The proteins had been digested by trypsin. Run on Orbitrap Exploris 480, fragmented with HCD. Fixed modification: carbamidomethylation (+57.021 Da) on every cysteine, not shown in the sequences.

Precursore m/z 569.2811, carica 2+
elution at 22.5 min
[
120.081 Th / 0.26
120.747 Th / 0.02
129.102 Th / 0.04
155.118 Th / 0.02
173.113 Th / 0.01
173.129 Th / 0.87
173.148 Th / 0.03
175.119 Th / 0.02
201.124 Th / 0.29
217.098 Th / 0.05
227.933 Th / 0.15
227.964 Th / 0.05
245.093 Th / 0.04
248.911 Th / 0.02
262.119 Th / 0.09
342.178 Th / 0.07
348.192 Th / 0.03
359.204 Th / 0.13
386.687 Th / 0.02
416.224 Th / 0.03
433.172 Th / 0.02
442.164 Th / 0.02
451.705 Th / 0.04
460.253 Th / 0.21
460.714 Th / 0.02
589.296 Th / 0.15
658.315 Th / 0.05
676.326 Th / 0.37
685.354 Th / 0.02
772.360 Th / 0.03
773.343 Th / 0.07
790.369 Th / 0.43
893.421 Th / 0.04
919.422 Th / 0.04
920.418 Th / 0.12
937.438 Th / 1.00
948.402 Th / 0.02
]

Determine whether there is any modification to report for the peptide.
No.

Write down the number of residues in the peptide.
It contains 10 residues.

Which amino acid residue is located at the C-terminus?
R (arginine).

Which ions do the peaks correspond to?
120.081 imm(F), 173.129 a2, 175.119 y1, 201.124 b2, 262.119 internal FN, 342.178 y3-NH3, 348.192 b3, 359.204 y3, 386.687 y7-H2O 2+, 460.253 y4, 460.714 y8-NH3 2+, 589.296 y5, 658.315 y6-H2O, 676.326 y6, 772.360 y7-H2O, 773.343 y7-NH3, 790.369 y7, 919.422 y8-H2O, 920.418 y8-NH3, 937.438 y8

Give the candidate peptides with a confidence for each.
TVFNSETPSR
Estimated confidence: very high

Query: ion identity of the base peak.
What appears at m/z 937.438 is y8, namely the last 8 residues (FNSETPSR), charge 1+.

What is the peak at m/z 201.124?
m/z 201.124 is assigned as b2, that is, the first 2 residues (TV), charge 1+.

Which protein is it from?
Target of Myb1 membrane trafficking protein (Tom1, O88746, Mus musculus), residues 168 to 177.